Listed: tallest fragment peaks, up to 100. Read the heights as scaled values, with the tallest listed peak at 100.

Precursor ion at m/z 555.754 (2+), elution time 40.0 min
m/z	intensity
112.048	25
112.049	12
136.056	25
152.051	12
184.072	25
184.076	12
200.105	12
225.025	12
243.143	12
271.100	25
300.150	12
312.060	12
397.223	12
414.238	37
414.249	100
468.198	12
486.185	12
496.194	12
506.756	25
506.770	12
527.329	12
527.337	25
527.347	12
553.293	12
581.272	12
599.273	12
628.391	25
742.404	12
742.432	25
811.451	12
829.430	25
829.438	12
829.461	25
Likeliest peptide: S(ph)GGSNTLPAAR (0.80); alternatively SGGS(ph)NTLPAAR (0.20)
Positional isomers that this scan does not fully resolve.
Taxon: Chlamydomonas reinhardtii | Neutral mass: 1109.493 Da
Peaks accounted for (best match): 184.072 is b3-H3PO4, 225.025 is b2, 271.100 is b4-H3PO4, 397.223 is y4-NH3, 414.249 is y4, 486.185 is b6-H3PO4, 506.756 is parent-H3PO4++, 527.329 is y5, 599.273 is b7-H3PO4, 628.391 is y6, 742.432 is y7, 811.451 is y8-H2O, 829.461 is y8

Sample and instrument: Material from Chlamydomonas reinhardtii was analysed. The digest was prepared with trypsin. MS used: TripleTOF 5600.